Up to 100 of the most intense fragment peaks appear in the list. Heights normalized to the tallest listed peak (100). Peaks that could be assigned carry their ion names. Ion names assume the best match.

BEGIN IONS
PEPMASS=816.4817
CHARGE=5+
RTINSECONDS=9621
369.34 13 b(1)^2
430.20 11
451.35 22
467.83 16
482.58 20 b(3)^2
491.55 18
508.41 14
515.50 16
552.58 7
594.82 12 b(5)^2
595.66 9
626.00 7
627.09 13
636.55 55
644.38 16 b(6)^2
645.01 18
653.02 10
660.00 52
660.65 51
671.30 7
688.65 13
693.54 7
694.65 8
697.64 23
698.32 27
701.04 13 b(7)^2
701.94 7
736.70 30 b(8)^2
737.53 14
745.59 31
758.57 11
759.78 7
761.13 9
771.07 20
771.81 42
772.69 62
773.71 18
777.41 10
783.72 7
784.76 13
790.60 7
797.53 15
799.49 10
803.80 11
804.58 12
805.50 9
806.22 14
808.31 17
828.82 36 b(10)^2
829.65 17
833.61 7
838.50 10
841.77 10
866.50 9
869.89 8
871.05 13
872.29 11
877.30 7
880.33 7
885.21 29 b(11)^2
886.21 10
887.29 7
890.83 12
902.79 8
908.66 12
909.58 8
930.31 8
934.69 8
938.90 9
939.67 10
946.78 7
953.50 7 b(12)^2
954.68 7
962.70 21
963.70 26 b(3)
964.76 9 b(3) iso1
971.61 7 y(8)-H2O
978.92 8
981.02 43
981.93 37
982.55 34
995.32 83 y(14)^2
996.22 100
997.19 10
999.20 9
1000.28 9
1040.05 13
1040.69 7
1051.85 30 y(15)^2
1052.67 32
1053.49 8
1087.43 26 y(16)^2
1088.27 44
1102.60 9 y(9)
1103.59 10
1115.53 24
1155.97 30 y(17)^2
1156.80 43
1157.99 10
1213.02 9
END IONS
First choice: (tmtpro)-K(tmtpro)PEPQVLAALLHALPLK(tmtpro)EDLEEWVTIGR
ID confidence: near certain
Alternative assignments: none found
PTMs: a TMTpro tag on the N-terminus, a TMTpro tag on K1 and a TMTpro tag on K17; Chemical formula: C170[13C]21H312N40[15N]6O50; Monoisotopic mass: 4077.3812 Da; Error: -2.2 ppm; Source protein: Importin-4 (IPO4, Q8TEX9); Protein positions: 976-1003; Taxon: Homo sapiens

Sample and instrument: Biological source: Homo sapiens. Recorded for this sample: strain: HEK293T; material: cultured cells; extract: AHA-labelled newly synthesized proteins, streptavidin enrichment. The proteins were cleaved with trypsin. Spectra were acquired by CID fragmentation; the instrument was Orbitrap Fusion Lumos. Low-resolution MS/MS; allow 0.5 m/z on fragment masses.